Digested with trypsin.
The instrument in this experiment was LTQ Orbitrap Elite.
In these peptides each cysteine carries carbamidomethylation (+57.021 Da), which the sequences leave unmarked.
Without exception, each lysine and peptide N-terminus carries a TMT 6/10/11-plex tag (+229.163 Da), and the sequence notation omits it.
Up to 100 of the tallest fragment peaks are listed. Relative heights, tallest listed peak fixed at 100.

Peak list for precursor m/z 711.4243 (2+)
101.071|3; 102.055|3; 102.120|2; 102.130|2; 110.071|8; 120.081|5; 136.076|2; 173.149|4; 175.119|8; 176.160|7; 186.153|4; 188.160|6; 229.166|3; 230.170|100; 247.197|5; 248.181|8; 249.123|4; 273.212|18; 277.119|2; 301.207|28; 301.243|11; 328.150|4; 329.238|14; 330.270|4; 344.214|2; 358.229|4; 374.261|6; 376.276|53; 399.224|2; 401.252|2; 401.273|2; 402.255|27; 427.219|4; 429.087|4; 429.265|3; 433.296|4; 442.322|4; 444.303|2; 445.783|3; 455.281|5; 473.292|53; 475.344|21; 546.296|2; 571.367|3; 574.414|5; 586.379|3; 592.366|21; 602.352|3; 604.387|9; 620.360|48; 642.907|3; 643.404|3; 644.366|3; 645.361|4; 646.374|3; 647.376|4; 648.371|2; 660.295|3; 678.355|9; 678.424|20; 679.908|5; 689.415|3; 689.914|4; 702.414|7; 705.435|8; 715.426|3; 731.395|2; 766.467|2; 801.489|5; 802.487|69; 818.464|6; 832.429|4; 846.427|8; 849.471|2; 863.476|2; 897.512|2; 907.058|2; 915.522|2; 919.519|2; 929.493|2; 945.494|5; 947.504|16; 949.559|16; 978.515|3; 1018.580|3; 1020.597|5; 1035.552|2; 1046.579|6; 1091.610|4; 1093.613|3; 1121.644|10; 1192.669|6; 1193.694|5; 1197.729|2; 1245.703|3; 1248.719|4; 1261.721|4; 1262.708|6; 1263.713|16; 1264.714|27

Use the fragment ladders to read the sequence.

Precursor m/z 711.4243, charge 2+, neutral mass 1420.834 Da.

In the y series, reading runs from the C-terminus and begins at water plus a proton (19.018):
y1 376.276: +357.258 = K(+229.16)
y2 475.344: +99.068 = V
y3 604.387: +129.043 = E
y4 705.435: +101.048 = T
y5 802.487: +97.052 = P
y6 949.559: +147.072 = F
y7 1020.597: +71.038 = A
y8 1121.644: +101.047 = T
Final y -> MH+: 300.20 = A with the terminal +229.16

b ladder, starting at 1.007 for a proton, read from the N-terminus:
b1 301.207: +300.200 = A with the terminal +229.16
b2 402.255: +101.048 = T
b3 473.292: +71.037 = A
b4 620.360: +147.068 = F
b6 818.464: +198.104 = a gap, perhaps P + T
b7 947.504: +129.040 = E
b8 1046.579: +99.075 = V
Going from the last b ion to the whole peptide (MH+ minus water): 357.25 = K(+229.16)

The spectrum is assigned to ATAFPTEVK, calculated mass 1420.833 Da.

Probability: 99%
Fragment assignments: 102.055 = immonium E; 120.081 = immonium F; 230.170 = whole tag; 273.212 = a1; 301.207 = b1; 328.150 = int. PTE; 344.214 = y4-H2O^2; 374.261 = a2; 376.276 = y1; 402.255 = b2; 427.219 = int. PTEV; 455.281 = b3-H2O; 473.292 = b3; 475.344 = y2; 586.379 = y3-H2O; 592.366 = a4; 602.352 = b4-H2O; 604.387 = y3; 620.360 = b4; 702.414 = precursor-H2O^2; 705.435 = y4; 802.487 = y5; 818.464 = b6; 929.493 = b7-H2O; 947.504 = b7; 949.559 = y6; 1018.580 = a8; 1020.597 = y7; 1046.579 = b8; 1121.644 = y8